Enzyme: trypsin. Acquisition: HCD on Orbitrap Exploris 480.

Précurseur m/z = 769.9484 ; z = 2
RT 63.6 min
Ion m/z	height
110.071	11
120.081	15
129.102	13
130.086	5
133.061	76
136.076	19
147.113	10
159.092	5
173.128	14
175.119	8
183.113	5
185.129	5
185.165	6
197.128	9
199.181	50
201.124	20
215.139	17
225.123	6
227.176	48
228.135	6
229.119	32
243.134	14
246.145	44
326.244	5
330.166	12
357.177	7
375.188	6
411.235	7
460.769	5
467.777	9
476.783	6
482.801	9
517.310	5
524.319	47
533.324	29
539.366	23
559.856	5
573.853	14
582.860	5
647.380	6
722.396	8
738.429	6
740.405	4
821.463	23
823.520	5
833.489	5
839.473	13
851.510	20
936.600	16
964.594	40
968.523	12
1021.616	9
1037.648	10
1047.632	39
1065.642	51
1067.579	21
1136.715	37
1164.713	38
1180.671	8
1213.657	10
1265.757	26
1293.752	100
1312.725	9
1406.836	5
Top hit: LLVGRPGSALTVELN
Probability: 0.99
Other candidates: none
Mods: none
Theoretical neutral mass: 1537.8828 Da
Backbone bonds with an ion: 9 of 14
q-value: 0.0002
Specificity: one end was not made by the enzyme
Matched peaks: y(1) (133.061), internal TV-28 (173.128), internal TV-18 (183.113), internal AL (185.129), internal LT-18 (197.128), a(2) (199.181), internal TV (201.124), internal LT (215.139), internal EL-18 (225.123), b(2) (227.176), y(2)-18 (228.135), y(2)-17 (229.119), internal EL (243.134), y(2) (246.145), b(3) (326.244), internal TVE (330.166), y(3)-18 (357.177), y(3) (375.188), b(10)(2+) (482.801), b(11)-18(2+) (524.319), b(11)(2+) (533.324), b(5) (539.366), b(12)-18(2+) (573.853), b(12)(2+) (582.860), b(13)(2+) (647.380), a(9) (823.520), b(9) (851.510), a(10) (936.600), b(10) (964.594), a(11) (1037.648), b(11)-18 (1047.632), b(11) (1065.642), a(12) (1136.715), b(12) (1164.713), y(12) (1213.657), a(13) (1265.757), b(13) (1293.752), y(13) (1312.725), b(14) (1406.836)